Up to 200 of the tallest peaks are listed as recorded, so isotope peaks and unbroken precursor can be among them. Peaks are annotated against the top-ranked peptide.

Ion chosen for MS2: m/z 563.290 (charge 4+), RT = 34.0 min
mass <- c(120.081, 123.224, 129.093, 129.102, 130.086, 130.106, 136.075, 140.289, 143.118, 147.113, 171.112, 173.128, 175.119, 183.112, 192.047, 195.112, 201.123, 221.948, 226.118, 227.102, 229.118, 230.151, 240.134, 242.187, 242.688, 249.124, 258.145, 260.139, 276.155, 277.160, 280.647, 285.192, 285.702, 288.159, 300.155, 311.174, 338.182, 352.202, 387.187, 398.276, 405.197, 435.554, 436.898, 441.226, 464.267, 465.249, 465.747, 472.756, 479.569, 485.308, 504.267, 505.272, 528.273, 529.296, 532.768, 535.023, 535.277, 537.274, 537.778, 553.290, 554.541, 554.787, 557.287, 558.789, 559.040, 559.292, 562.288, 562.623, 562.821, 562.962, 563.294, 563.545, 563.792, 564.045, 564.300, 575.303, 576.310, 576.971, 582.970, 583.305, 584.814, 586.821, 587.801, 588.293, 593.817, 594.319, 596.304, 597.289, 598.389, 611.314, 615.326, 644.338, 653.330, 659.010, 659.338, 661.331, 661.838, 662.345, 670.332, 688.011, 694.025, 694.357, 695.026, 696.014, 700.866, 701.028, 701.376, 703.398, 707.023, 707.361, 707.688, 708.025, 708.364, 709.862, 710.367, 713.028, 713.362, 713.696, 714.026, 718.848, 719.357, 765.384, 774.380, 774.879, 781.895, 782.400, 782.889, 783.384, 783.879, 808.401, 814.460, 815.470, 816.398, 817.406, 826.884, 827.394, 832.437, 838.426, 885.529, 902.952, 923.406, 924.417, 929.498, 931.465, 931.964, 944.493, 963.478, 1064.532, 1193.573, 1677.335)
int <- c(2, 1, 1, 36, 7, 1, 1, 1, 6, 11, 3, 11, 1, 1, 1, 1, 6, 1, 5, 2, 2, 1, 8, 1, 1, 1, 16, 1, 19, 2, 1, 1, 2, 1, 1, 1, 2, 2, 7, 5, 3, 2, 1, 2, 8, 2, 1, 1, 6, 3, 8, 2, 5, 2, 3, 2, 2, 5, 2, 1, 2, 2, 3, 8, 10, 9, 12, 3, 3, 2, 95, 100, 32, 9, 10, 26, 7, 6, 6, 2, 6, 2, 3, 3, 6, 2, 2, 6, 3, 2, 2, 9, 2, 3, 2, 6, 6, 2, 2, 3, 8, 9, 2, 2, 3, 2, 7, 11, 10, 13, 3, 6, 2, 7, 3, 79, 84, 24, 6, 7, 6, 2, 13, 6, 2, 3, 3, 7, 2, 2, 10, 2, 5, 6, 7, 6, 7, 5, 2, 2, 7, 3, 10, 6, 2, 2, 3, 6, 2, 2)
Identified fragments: y1 +K 147.113, y2 +E 276.155, y3 +E 405.197, y4 +V 504.267, y5 +A 575.303, y5^2+ 288.159, y6 +K 703.398, y6^2+ 352.202, y7 +E 832.437, y8 +M 963.478, y9 +T 1064.532, y9^2+ 532.768, y10 +E 1193.573, y10^2+ 597.289, y11^2+ +K 661.331, y11^3+ 441.226, y12^2+ +D 718.848, y12^3+ 479.569, y14^2+ +SE 826.884, y1-H2O 129.102, y1-NH3 130.086, y2-H2O 258.145, y3-H2O 387.187, y5-H2O 557.287, b2-H2O 195.112, precursor-H2O^4+ 558.789, int AVE 300.155, y1-H2O iso1 130.106, y2 iso1 277.160, y4 iso1 505.272, precursor-H2O^4+ iso1 559.040, precursor-H2O^4+ iso2 559.292, y5 iso1 576.310, y11^2+ iso1 661.838, y11^2+ iso2 662.345
Peptide: (ac)-LGGKLSSEDKETMEKAVEEK - strong, 90%
Elemental formula: C94H160N24O37S
Explained intensity: 24%
Cleavages seen: 13 of 19
Precursor neutral mass: 2249.131 Da

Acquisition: Species of origin: Homo sapiens. enzyme=trypsin. Fragmentation by HCD.